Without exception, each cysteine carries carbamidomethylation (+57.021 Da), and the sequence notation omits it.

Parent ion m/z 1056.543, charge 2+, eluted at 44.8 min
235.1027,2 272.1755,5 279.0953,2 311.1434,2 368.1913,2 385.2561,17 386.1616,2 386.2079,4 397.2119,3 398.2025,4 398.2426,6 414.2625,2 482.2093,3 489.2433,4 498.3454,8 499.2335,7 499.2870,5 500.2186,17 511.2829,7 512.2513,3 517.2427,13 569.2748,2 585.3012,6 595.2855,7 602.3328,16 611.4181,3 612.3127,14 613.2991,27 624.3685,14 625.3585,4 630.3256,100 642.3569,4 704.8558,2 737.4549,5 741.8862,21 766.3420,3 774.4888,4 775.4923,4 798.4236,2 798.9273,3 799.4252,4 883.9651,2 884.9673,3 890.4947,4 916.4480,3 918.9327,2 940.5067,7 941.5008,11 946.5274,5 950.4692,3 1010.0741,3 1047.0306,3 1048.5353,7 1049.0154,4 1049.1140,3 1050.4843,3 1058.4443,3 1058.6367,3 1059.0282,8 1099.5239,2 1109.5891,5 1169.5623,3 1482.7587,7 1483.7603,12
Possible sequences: {"TMLGNIPFEYGDYLIIPR": "99%"}
Modified residues: none
Calculated monoisotopic mass: 2111.0761 Da
Intensity explained: 65%
Measured neutral mass: 2111.071 Da
Order not fixed by the main ion series: T1-M2, G4-N5, P7-E9, G11-D12, P17-R18
Fragment assignments:
235.1027,2[unassigned] 272.1755,5[y2+] 279.0953,2[internal DY] 311.1434,2[unassigned] 368.1913,2[unassigned] 385.2561,17[y3+] 386.1616,2[unassigned] 386.2079,4[unassigned] 397.2119,3[unassigned] 398.2025,4[unassigned] 398.2426,6[internal LGNI] 414.2625,2[unassigned] 482.2093,3[unassigned] 489.2433,4[unassigned] 498.3454,8[y4+] 499.2335,7[b5-H2O+] 499.2870,5[unassigned] 500.2186,17[b5-NH3+] 511.2829,7[unassigned] 512.2513,3[unassigned] 517.2427,13[b5+] 569.2748,2[unassigned] 585.3012,6[unassigned] 595.2855,7[unassigned] 602.3328,16[a6+] 611.4181,3[y5+] 612.3127,14[b6-H2O+] 613.2991,27[b6-NH3+] 624.3685,14[unassigned] 625.3585,4[unassigned] 630.3256,100[b6+] 642.3569,4[unassigned] 704.8558,2[unassigned] 737.4549,5[unassigned] 741.8862,21[y12++] 766.3420,3[unassigned] 774.4888,4[y6+] 775.4923,4[unassigned] 798.4236,2[y13++] 798.9273,3[y13++ isotope] 799.4252,4[y13++ 2nd isotope] 883.9651,2[y15++] 884.9673,3[unassigned] 890.4947,4[unassigned] 916.4480,3[unassigned] 918.9327,2[unassigned] 940.5067,7[y16++] 941.5008,11[unassigned] 946.5274,5[y8+] 950.4692,3[unassigned] 1010.0741,3[unassigned] 1047.0306,3[unassigned] 1048.5353,7[unassigned] 1049.0154,4[unassigned] 1049.1140,3[unassigned] 1050.4843,3[unassigned] 1058.4443,3[unassigned] 1058.6367,3[unassigned] 1059.0282,8[unassigned] 1099.5239,2[unassigned] 1109.5891,5[y9+] 1169.5623,3[unassigned] 1482.7587,7[y12+] 1483.7603,12[y12+ isotope]

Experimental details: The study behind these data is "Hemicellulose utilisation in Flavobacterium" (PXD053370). Organism of origin: Flavobacterium sp. F52. Sample details: strain: DSM2064 (UW101); material: whole cells; medium: minimal A medium with xyloglucan. The digestion used trypsin. Analysis was carried out on Orbitrap Fusion.